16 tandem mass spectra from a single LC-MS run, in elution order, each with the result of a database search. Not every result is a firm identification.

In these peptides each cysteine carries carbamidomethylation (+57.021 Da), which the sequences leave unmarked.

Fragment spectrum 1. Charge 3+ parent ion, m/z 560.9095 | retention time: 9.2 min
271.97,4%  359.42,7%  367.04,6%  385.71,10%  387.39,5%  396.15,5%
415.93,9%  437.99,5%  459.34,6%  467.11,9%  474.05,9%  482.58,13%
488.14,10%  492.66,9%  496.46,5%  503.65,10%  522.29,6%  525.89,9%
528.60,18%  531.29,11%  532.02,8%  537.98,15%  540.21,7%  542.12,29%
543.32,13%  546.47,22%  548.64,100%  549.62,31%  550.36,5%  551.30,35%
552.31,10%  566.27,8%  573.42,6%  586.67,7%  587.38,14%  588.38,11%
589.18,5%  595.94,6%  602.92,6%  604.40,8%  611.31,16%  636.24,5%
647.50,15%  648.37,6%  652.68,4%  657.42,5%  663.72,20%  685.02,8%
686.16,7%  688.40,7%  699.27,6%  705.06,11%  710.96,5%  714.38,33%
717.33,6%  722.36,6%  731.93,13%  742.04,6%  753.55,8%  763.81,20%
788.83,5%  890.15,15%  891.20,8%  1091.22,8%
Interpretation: AEMQDM[Oxidation]QNSGNGQVR, moderate; else AEM[Oxidation]QDMQNSGNGQVR, very weak
Positional isomers that this scan does not fully resolve.
Ions assigned (top candidate): y7^2 at 359.42, y4 at 459.34, b8^2 at 482.58, y5 at 573.42, y11^2 at 611.31, y7 at 717.33, b6 at 722.36, y13-H2O^2 at 731.93

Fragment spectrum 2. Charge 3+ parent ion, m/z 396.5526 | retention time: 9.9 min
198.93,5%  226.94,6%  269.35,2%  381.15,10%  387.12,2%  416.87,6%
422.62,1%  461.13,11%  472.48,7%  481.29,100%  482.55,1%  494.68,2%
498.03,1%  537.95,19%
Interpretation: LLESAQENRK, strong
Precursor mass error: +4.5 ppm
Bond coverage: 3 of 9
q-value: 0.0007
Ions assigned: b2 at 226.94, y7^2 at 416.87, y8-H2O^2 at 472.48, y8^2 at 481.29, y9^2 at 537.95

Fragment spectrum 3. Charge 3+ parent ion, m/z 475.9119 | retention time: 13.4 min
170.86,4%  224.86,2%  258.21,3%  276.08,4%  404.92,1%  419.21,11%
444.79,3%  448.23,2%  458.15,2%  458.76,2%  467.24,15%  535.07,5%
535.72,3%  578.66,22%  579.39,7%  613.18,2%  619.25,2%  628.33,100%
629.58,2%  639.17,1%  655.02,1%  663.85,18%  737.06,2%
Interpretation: VAVSGQM[Oxidation]HGPEIGK, strong
Precursor mass error: +4.0 ppm
Bond coverage: 4 of 13
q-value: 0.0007
Ions assigned: y12^3 at 419.21, y10^2 at 535.07, y11^2 at 578.66, y12-H2O^2 at 619.25, y12^2 at 628.33, y13^2 at 663.85

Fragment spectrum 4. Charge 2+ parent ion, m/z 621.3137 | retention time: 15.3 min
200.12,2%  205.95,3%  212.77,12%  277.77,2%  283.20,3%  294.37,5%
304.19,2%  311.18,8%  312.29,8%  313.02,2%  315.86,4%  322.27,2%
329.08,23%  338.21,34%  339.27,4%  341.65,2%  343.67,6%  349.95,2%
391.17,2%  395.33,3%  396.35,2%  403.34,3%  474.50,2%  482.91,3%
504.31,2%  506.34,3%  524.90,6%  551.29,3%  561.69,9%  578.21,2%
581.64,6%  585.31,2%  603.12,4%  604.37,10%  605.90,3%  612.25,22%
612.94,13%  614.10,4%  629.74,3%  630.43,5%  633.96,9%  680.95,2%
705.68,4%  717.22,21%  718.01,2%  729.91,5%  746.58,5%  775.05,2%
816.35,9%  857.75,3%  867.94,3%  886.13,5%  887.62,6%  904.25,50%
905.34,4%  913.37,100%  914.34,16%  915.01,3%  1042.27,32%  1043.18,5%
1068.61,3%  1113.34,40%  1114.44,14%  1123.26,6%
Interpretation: KAEPVSYEYR, very strong
Precursor mass error: +3.3 ppm
Bond coverage: 6 of 9
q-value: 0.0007
Ions assigned: b2 at 200.12, b3-H2O at 311.18, b3-NH3 at 312.29, b3 at 329.08, y2 at 338.21, y5 at 717.22, y6 at 816.35, b8 at 904.25, b8 13C at 905.34, y7 at 913.37, y7 13C at 914.34, y8 at 1042.27, y8 13C at 1043.18, y9 at 1113.34, y9 13C at 1114.44

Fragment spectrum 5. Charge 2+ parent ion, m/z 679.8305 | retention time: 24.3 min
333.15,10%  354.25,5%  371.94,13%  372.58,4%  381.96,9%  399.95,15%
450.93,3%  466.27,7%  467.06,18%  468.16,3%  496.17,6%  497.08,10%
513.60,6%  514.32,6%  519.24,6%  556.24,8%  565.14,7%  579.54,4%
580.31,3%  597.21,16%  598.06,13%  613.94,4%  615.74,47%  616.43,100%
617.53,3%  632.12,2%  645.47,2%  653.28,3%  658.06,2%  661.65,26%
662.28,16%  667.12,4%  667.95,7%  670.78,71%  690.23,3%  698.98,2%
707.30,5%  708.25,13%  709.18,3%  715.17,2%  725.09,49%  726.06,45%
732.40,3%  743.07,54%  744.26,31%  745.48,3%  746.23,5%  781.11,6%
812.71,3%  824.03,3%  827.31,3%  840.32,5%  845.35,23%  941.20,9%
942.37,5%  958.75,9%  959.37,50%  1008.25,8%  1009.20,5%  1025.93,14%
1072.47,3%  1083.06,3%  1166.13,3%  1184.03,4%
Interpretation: GGDGINTQPWGTR, very strong
Precursor mass error: +6.6 ppm
Bond coverage: 7 of 12
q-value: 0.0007
Ions assigned: y3 at 333.15, b5-H2O at 381.96, b5 at 399.95, b6-H2O at 496.17, b6-NH3 at 497.08, b6 at 514.32, y4 at 519.24, y10-H2O^2 at 556.24, b7-H2O at 597.21, y5 at 616.43, y5 13C at 617.53, precursor-H2O^2 at 670.78, b8 at 743.07, y6 at 744.26, y7-H2O at 827.31, b9 at 840.32, y7 at 845.35, y8 at 959.37, b10-H2O at 1008.25, b10-H2O 13C at 1009.20, y9 at 1072.47

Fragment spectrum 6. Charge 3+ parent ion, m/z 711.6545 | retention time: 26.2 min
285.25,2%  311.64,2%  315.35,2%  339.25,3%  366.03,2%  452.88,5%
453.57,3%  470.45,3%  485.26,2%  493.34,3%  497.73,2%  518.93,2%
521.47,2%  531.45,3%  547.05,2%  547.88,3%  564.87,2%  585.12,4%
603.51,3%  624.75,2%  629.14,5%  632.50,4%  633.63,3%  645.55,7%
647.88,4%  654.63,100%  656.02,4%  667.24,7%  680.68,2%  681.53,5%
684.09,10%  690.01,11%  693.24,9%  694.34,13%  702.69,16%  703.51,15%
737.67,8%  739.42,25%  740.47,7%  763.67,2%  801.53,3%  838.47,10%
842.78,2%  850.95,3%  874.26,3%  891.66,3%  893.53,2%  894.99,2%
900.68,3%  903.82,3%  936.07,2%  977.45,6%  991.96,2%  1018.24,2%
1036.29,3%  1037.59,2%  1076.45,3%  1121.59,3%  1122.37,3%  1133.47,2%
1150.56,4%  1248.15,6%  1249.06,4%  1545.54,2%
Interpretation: QALTM[Oxidation]CM[Oxidation]GFGCNAAGVVGTR, weak
Ions assigned: a3 at 285.25, b12-H2O^2 or a6 at 693.24, b12^2 at 702.69, b13^2 at 737.67, b14 at 1545.54

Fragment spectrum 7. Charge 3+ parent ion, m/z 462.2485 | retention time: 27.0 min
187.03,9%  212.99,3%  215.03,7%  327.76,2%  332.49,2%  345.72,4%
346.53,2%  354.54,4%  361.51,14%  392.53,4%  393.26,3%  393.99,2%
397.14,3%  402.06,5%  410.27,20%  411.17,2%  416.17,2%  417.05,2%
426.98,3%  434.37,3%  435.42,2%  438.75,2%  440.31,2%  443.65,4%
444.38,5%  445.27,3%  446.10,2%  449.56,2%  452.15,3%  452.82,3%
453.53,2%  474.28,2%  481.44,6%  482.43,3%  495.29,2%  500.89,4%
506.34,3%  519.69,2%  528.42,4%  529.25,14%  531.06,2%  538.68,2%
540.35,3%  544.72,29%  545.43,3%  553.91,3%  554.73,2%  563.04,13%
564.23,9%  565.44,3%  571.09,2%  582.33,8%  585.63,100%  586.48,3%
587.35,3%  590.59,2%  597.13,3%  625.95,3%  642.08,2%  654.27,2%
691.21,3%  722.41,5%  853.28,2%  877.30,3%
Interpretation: TIIGFGAPDAGTHK, strong
Precursor mass error: +6.5 ppm
Bond coverage: 3 of 13
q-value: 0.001
Ions assigned: a2 at 187.03, b2 at 215.03, y11^2 at 529.25, y12^2 at 585.63, y9 at 853.28

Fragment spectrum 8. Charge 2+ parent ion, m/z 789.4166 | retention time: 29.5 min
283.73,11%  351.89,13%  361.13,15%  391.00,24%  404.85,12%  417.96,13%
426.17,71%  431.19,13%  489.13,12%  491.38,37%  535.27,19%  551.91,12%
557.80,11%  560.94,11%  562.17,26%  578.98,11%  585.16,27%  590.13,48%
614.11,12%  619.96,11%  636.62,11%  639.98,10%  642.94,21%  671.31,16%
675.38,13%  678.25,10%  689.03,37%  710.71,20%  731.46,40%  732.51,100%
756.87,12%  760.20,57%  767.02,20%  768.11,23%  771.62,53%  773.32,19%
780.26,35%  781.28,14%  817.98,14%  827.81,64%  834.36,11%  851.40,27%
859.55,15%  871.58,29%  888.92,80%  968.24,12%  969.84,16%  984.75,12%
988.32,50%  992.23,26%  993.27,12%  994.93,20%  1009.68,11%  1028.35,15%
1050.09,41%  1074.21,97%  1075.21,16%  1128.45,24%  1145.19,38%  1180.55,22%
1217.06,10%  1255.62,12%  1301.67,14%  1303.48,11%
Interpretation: FGDIAGQEAVTQTLK, very strong
Precursor mass error: +5.7 ppm
Bond coverage: 7 of 14
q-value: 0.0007
Ions assigned: y3 at 361.13, a4 at 404.85, y4 at 489.13, b6 at 560.94, y5 at 590.13, y6 or b7 at 689.03, y7 at 760.20, precursor-H2O^2 at 780.26, b8 at 817.98, b10 at 988.32, y10 at 1074.21, y10 13C at 1075.21, y11 at 1145.19

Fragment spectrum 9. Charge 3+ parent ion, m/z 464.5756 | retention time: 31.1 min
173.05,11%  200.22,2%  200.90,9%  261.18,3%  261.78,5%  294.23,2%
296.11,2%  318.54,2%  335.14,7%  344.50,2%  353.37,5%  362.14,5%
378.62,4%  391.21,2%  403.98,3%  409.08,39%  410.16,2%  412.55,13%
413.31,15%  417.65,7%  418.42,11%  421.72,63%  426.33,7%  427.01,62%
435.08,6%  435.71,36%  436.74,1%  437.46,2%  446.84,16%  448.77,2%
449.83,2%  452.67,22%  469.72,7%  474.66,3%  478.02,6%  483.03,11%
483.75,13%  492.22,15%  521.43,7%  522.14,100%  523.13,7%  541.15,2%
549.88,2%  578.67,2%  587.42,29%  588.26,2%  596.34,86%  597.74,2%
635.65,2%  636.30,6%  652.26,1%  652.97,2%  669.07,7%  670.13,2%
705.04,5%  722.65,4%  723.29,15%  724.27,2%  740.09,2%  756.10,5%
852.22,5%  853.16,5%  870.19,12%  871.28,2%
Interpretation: SLAHLNSFLDKM[Oxidation], very strong
Precursor mass error: +9.7 ppm
Bond coverage: 4 of 11
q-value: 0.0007
Ions assigned: a2 at 173.05, b2 at 200.90, b6^2 at 318.54, b7^2 at 362.14, y6^2 at 378.62, y3 or b4 at 409.08, y7^2 or b8^2 at 435.71, b9-H2O^2 or y8-H2O^2 at 483.03, y8^2 or b9^2 at 492.22, y4 or b5 at 522.14, b10^2 at 549.88, y10-H2O^2 at 587.42, y10^2 at 596.34, b6 at 636.30, y5 at 669.07, y5 13C at 670.13, b7 at 723.29, b7 13C at 724.27, y6 at 756.10, y7 or b8 at 870.19

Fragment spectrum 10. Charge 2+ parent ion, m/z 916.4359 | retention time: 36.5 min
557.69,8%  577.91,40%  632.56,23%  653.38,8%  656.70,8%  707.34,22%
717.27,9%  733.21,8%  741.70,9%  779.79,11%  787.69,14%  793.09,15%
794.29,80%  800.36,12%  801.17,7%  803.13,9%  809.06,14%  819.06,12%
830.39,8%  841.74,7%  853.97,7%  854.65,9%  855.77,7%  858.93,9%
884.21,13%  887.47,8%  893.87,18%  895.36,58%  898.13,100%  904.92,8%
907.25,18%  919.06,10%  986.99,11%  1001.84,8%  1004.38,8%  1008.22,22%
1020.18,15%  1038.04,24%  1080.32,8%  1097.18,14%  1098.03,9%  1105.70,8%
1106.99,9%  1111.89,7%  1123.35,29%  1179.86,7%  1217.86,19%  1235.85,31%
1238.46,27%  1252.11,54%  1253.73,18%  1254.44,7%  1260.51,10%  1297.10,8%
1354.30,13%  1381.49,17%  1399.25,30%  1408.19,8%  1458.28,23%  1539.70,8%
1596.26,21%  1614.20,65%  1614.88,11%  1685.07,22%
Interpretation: MTVTFEDLTSEGM[Oxidation]GVAK, very strong
Precursor mass error: +10.5 ppm
Bond coverage: 9 of 16
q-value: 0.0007
Ions assigned: y6 at 577.91, y8 at 794.29, y15^2 at 800.36, y16-H2O^2 at 841.74, y9 at 895.36, precursor-H2O^2 at 907.25, b8-H2O at 919.06, y10 at 1008.22, b9-H2O at 1020.18, b9 at 1038.04, y11 at 1123.35, y12 at 1252.11, b11 at 1254.44, y13 at 1399.25, b13 at 1458.28, b15-H2O at 1596.26

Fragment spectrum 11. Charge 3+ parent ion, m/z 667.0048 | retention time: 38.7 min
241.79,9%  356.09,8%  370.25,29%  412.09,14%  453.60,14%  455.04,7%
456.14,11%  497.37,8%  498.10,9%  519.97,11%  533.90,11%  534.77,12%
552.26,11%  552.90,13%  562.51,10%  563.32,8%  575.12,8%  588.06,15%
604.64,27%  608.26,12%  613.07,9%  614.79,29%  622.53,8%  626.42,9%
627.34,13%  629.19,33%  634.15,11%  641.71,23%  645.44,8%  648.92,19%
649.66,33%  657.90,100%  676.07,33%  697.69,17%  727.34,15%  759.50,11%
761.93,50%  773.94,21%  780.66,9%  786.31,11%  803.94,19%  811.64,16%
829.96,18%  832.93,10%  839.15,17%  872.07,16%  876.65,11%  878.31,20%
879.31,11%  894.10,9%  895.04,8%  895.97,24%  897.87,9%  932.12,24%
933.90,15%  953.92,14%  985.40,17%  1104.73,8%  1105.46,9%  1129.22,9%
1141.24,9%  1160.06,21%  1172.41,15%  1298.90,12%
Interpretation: LQPITSEYLDYAEVTEK, strong
Precursor mass error: +4.6 ppm
Bond coverage: 7 of 16
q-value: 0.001
Ions assigned: b2 at 241.79, y5-NH3 at 588.06, y6 at 676.07, b12^2 at 697.69, b13^2 at 761.93, b14^2 at 811.64, y7 at 839.15, b8 at 932.12

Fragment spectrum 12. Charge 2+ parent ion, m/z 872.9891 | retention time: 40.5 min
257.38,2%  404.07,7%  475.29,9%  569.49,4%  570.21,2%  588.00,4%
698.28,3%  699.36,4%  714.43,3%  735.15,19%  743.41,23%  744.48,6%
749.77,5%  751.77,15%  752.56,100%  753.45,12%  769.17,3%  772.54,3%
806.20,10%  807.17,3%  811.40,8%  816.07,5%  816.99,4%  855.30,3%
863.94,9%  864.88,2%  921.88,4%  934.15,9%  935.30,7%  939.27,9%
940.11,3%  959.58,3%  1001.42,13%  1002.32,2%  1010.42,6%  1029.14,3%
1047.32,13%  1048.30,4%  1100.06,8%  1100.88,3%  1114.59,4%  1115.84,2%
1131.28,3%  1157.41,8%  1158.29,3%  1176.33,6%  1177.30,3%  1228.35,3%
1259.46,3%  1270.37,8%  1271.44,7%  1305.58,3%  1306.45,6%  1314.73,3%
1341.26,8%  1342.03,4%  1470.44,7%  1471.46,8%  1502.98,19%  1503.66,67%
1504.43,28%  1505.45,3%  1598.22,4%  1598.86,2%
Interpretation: LKPTEELQAFLAEQK, very strong
Precursor mass error: +13.1 ppm
Bond coverage: 11 of 14
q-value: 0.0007
Ions assigned: y3 at 404.07, y4 at 475.29, y5 at 588.00, b6 at 698.28, y6 at 735.15, y13-H2O^2 at 743.41, y13^2 at 752.56, y7 at 806.20, y7 13C at 807.17, b7 at 811.40, precursor-H2O^2 at 863.94, y8 at 934.15, b8 at 939.27, b8 13C at 940.11, b9 at 1010.42, y9 at 1047.32, y9 13C at 1048.30, b10 at 1157.41, y10 at 1176.33, y10 13C at 1177.30, b11 at 1270.37, b11 13C at 1271.44, y11 at 1305.58, b12 at 1341.26, b13 at 1470.44, y13 at 1503.66

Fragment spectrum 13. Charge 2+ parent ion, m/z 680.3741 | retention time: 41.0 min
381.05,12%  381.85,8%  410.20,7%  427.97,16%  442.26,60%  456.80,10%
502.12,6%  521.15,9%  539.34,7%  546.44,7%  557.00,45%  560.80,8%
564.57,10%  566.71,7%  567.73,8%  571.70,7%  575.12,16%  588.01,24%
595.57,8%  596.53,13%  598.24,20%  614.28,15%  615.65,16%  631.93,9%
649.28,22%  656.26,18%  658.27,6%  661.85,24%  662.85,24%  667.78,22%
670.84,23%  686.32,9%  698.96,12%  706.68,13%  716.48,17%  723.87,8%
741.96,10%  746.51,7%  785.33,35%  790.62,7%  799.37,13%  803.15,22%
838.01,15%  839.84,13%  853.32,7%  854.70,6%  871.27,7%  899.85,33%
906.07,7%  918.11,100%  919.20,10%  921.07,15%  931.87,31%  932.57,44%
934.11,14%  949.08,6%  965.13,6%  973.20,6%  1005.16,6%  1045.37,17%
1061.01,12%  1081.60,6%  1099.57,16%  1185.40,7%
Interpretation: GGSIIFEVDPGLR, very strong
Precursor mass error: +10.5 ppm
Bond coverage: 7 of 12
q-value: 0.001
Ions assigned: b5-H2O at 410.20, b5 at 427.97, y4 at 442.26, y5 at 557.00, b6 at 575.12, y6 at 656.26, b7-H2O at 686.32, y7 at 785.33, b8 at 803.15, b9 at 918.11, b9 13C at 919.20, y8 at 932.57, y9 at 1045.37, b12 at 1185.40

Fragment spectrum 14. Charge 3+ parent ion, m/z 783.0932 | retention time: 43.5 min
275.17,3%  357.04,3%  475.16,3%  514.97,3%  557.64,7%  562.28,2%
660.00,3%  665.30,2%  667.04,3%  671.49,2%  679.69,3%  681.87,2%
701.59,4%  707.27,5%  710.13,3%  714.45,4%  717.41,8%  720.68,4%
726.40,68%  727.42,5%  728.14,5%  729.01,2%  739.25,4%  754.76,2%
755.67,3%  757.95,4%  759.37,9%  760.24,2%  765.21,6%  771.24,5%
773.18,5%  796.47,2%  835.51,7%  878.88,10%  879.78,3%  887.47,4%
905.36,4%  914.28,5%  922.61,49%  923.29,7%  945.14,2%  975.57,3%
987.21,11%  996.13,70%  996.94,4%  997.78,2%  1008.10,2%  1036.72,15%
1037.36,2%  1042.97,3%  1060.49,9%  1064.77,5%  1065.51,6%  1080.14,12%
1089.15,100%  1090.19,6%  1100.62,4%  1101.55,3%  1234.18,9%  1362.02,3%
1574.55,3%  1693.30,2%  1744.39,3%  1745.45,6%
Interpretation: AVGEFSSDNVLDKVLGLKAEQK, very strong
Precursor mass error: +6.2 ppm
Bond coverage: 11 of 21
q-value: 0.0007
Ions assigned: y2 at 275.17, b4 at 357.04, y4 at 475.16, y12^2 at 671.49, b13^2 at 681.87, y20^3 at 726.40, y21^3 at 759.37, y15^2 at 835.51, y16^2 at 878.88, y17^2 at 922.61, y18-H2O^2 at 987.21, y18^2 at 996.13, b20^2 at 1036.72, y19^2 at 1060.49, y20-H2O^2 at 1080.14, y20^2 at 1089.15

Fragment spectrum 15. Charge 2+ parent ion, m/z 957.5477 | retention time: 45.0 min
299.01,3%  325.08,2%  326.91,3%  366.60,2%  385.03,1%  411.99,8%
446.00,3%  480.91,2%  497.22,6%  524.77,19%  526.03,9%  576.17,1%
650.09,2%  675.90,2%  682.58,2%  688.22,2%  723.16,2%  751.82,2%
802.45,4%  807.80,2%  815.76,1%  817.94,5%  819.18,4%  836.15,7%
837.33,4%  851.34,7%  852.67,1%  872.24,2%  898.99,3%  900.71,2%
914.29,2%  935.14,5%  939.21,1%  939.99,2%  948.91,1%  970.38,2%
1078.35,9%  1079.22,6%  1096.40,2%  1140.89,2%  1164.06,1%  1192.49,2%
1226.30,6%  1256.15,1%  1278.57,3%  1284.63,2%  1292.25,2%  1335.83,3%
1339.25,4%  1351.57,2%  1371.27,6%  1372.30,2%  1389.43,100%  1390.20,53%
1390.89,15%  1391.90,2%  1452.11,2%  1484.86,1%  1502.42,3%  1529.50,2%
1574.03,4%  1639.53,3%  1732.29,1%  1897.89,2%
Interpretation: IVQALPTINYLIENNAK, very strong
Precursor mass error: +9.7 ppm
Bond coverage: 7 of 16
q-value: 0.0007
Ions assigned: b4 at 411.99, y4 at 446.00, a5 at 497.22, y13^2 at 751.82, b8 at 836.15, b8 13C at 837.33, y15^2 at 851.34, y16^2 at 900.71, y9 at 1078.35, y9 13C at 1079.22, b11 at 1226.30, y12 at 1389.43, y13 at 1502.42

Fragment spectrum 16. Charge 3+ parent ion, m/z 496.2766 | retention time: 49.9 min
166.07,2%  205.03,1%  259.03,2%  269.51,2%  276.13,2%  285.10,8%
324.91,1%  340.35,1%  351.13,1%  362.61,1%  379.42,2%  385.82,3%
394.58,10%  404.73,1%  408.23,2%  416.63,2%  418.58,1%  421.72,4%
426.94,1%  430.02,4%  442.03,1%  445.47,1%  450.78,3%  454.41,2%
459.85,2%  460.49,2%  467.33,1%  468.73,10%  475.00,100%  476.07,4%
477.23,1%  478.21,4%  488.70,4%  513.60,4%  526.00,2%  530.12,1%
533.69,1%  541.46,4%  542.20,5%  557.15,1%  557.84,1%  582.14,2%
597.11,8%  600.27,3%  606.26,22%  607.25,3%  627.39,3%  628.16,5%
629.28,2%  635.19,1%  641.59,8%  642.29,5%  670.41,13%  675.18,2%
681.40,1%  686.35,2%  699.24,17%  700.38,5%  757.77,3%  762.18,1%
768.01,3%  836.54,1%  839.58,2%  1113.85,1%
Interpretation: M[Oxidation]GAEVFHALAAILK, very strong
Precursor mass error: +4.4 ppm
Bond coverage: 4 of 13
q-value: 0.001
Ions assigned: b7-H2O^2 at 385.82, b7^2 at 394.58, y11^2 at 606.26, y12^2 at 641.59, y13^2 at 670.41, y7 at 699.24, y7 13C at 700.38

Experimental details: Origin (species): Trichococcus patagoniensis. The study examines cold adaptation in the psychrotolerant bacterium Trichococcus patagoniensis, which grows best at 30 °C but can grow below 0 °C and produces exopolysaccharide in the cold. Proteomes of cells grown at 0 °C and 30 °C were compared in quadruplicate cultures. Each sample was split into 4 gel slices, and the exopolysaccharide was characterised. Recorded for this sample: strain: DSM 18806T; material: cells; treatment: growth at 0 °C; extract: French press lysate, in-gel tryptic digest; fraction: gel slice b. The sample was digested using trypsin. Acquired on LTQ Orbitrap with CID. Low-resolution MS/MS; allow 0.5 m/z on fragment masses.